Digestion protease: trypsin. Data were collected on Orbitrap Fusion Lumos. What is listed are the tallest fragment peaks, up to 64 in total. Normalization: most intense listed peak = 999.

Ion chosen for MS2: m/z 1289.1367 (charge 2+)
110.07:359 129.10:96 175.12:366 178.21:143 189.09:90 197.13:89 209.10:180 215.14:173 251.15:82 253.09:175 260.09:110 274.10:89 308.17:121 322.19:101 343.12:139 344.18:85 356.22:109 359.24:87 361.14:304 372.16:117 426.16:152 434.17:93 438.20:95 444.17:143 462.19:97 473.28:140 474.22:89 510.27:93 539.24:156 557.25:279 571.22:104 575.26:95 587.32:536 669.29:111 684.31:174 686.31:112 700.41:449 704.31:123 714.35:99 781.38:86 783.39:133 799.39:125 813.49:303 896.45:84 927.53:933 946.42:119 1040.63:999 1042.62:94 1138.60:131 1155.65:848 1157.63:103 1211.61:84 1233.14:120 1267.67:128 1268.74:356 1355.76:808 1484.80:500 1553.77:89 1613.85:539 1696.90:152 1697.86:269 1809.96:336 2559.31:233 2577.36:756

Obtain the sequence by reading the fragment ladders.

Precursor at m/z 1289.1367 and 2+, hence neutral mass 2576.259 Da.

For the y series, read from the C-terminus and start from water plus a proton (19.018):
y1 175.12: +156.10 = R
y3 359.24: +184.12 = a gap consistent with A + L/I
y4 473.28: +114.04 = N
y5 587.32: +114.04 = N
y6 700.41: +113.09 = L/I
y7 813.49: +113.08 = L/I
y8 927.53: +114.04 = N
y9 1040.63: +113.10 = L/I
y10 1155.65: +115.02 = D
y11 1268.74: +113.09 = L/I
y12 1355.76: +87.02 = S
y13 1484.80: +129.04 = E
y14 1613.85: +129.05 = E
Going from the last y ion to the whole peptide (MH+): 963.42 = an unresolved gap

Series: b; read from: N-terminus; start: a proton (1.007):
b2 189.09: +188.08 = a gap consistent with S + T
b4 361.14: +172.05 = a gap consistent with D + G
b5 462.19: +101.05 = T
b6 575.26: +113.07 = L/I
b7 704.31: +129.05 = E

Between the cleavages of b 704.31 and y 1613.85, by the precursor mass: 260.11 = a gap consistent with L/I + M(+15.99), or P + Y

What the steps support is {188.08}{172.05}TLE{260.11}EESLDLNLLNN{184.12}R; they leave the rest open. I and L are not distinguished.

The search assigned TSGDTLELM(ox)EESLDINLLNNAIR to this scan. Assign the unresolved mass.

188.08 Da is TS, whose residues add up to 188.080.
172.05 Da is GD, whose residues add up to 172.048.
260.11 Da is LM(ox), whose residues add up to 260.119.
184.12 Da is AI, whose residues add up to 184.121.
The whole peptide comes to 2576.264 Da, against 2576.259 measured.

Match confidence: 99%
Explained peaks:
y_1	175.12
b_2	189.09
internal TL-H2O	197.13
internal TL	215.14
internal SGD	260.09
internal GDT	274.10
b_4-H2O	343.12
internal LEL	356.22
y_3	359.24
b_4	361.14
b_5-H2O	444.17
b_5	462.19
y_4	473.28
b_6-H2O	557.25
b_6	575.26
y_5	587.32
b_7-H2O	686.31
y_6	700.41
b_7	704.31
b_8-H2O	799.39
y_7	813.49
y_8	927.53
b_9-H2O	946.42
y_9	1040.63
y_10-NH3	1138.60
y_10	1155.65
y_11	1268.74
y_12	1355.76
y_13	1484.80
y_14	1613.85
y_16-CH4SO	1809.96